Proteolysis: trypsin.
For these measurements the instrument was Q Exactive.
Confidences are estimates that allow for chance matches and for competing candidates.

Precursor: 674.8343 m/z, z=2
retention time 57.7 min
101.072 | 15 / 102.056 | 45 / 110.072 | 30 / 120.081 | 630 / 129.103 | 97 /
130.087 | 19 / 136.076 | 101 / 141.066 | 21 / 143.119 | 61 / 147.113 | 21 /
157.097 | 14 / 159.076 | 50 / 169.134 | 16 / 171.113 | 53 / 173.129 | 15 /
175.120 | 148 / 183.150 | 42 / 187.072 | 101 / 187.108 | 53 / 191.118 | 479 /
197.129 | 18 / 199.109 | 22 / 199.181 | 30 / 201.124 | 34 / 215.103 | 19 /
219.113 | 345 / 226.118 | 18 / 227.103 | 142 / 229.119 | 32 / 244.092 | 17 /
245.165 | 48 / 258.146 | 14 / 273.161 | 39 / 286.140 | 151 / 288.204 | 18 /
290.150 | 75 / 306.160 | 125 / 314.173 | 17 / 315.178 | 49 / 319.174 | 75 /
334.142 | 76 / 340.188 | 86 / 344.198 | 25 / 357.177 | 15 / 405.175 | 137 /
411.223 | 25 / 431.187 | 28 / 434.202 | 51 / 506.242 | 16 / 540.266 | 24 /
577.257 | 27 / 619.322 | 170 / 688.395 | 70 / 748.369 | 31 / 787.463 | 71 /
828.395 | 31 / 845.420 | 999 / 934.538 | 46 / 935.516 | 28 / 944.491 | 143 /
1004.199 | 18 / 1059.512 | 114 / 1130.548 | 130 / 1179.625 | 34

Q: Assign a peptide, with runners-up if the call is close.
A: AFADVPELAEMR, near certain

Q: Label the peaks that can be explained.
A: 845.420 = y7, 120.081 = imm(F), 191.118 = a2, 219.113 = b2, 619.322 = y5, 286.140 = ADV internal, 175.120 = y1, 944.491 = y8, 227.103 = PE internal, 405.175 = b4, 1130.548 = y10, 306.160 = y2, 1059.512 = y9, 187.072 = AD internal, 340.188 = PEL internal, 334.142 = FAD internal, 290.150 = b3, 187.108 = DV-CO internal, 159.076 = AD-CO internal, 102.056 = imm(E), 828.395 = y7-NH3, 748.369 = y6, 411.223 = PELA internal, 540.266 = PELAE internal, 199.109 = PE-CO internal, 215.103 = DV internal, 197.129 = VP internal, 314.173 = ELA internal, 506.242 = y4, 169.134 = VP-CO internal